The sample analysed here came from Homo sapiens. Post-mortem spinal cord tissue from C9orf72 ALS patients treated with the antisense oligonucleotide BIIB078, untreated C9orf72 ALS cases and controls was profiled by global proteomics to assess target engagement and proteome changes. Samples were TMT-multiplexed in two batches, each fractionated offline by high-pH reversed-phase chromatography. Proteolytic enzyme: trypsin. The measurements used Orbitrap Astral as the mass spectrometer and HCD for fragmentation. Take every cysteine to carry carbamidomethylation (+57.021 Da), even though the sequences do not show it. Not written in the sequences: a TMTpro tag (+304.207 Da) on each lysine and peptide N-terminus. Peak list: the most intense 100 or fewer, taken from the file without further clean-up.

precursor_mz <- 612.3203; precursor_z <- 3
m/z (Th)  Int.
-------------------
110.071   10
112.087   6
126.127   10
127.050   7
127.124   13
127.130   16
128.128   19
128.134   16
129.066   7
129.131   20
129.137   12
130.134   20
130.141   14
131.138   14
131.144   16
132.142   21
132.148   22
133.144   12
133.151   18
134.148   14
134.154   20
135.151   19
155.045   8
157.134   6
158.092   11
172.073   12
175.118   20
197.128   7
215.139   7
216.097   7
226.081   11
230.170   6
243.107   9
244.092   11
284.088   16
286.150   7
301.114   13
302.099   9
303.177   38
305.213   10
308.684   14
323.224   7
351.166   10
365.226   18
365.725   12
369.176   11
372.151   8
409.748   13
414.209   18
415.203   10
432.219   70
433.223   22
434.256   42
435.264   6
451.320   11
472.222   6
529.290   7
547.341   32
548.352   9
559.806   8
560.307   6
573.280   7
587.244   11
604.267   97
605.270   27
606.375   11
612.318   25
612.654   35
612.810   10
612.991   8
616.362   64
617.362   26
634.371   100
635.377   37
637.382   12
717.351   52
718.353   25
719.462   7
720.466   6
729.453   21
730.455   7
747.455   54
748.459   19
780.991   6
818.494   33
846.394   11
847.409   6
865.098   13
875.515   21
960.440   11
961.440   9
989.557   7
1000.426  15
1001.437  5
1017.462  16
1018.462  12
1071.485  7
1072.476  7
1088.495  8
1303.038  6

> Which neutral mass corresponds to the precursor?
Subtract 1.00728 from the m/z and multiply the result by 3: 1833.939 Da.

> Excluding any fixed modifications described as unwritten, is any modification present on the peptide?
No, none to report.

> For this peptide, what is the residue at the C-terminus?
R = arginine.

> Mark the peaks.
175.12 y1
303.18 y3
432.22 y4
604.27 y6
717.35 y7
846.39 y8
960.44 y9
1017.46 y10
1088.50 y11
434.26 b1
547.34 b2
634.37 b3
747.46 b4
818.49 b5
875.52 b6
989.56 b7
158.09 y1-NH3
286.15 y3-NH3
414.21 y4-H2O
587.24 y6-NH3
1000.43 y10-NH3
616.36 b3-H2O
729.45 b4-H2O
606.38 a3
719.46 a4
612.32 prec+++
129.07 int(AG)
172.07 int(GN)
216.10 int(NE-CO)
226.08 int(NE-H2O)
243.11 int(AGN)
244.09 int(NE)
284.09 int(GDE-H2O)
301.11 int(GNE)
302.10 int(GDE)
372.15 int(AGNE)
112.09 Imm-R-NH3
305.21 whole tag
126.13 reporter ion
127.12 reporter ion
127.13 reporter ion
128.13 reporter ion
128.13 reporter ion
129.13 reporter ion
129.14 reporter ion
130.13 reporter ion
130.14 reporter ion
131.14 reporter ion
131.14 reporter ion
132.14 reporter ion
132.15 reporter ion
133.14 reporter ion
133.15 reporter ion
134.15 reporter ion
134.15 reporter ion
135.15 reporter ion
433.22 y4 M+1
435.26 b1 M+1
605.27 y6 M+1
612.65 prec+++ M+1
612.99 prec+++ M+2
617.36 b3-H2O M+1
635.38 b3 M+1
718.35 y7 M+1
730.46 b4-H2O M+1
748.46 b4 M+1
961.44 y9 M+1
1001.44 y10-NH3 M+1
1018.46 y10 M+1

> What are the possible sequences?
ELSLAGNELGDEGAR
Estimated confidence: 99%

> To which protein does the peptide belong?
Ribonuclease inhibitor (RNH1, P13489), residues 288 to 302.

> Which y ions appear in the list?
y1, y3, y4, y6, y7, y8, y9, y10 and y11.